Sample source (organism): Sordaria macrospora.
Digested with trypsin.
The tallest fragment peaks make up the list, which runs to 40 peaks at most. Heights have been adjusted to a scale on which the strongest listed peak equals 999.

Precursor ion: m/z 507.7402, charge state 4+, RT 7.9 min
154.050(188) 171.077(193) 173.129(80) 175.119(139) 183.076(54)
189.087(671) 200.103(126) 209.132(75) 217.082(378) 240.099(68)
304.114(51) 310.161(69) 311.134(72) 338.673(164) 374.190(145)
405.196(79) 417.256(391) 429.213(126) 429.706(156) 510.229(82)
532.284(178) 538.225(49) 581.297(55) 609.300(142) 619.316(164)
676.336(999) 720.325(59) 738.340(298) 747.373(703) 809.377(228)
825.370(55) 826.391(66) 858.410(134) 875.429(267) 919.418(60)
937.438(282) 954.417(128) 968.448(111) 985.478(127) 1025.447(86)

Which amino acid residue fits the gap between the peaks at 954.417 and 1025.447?
gap=71.030; residue=alanine (A); residue mass=71.037

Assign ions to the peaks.
175.119 [y1] | 417.256 [y4] | 209.132 [y4^2] | 532.284 [y5] | 619.316 [y6] | 310.161 [y6^2] | 676.336 [y7] | 338.673 [y7^2] | 747.373 [y8] | 374.190 [y8^2] | 875.429 [y9] | 217.082 [b2] | 304.114 [b3] | 825.370 [b8] | 954.417 [b9] | 1025.447 [b10] | 858.410 [y9-NH3] | 429.213 [y9-H2O^2] | 429.706 [y9-NH3^2] | 985.478 [y10-H2O] | 189.087 [a2] | 200.103 [internal AQ]

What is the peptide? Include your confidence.
SESLGHDVEAQQAGSDGGKR (prob. 0.99)

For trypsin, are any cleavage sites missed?
Missed sites: 1, after K19.

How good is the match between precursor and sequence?
The calculated value is m/z 507.7399, and the resulting error is +0.6 ppm.

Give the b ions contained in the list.
b2, b3, b8, b9 and b10.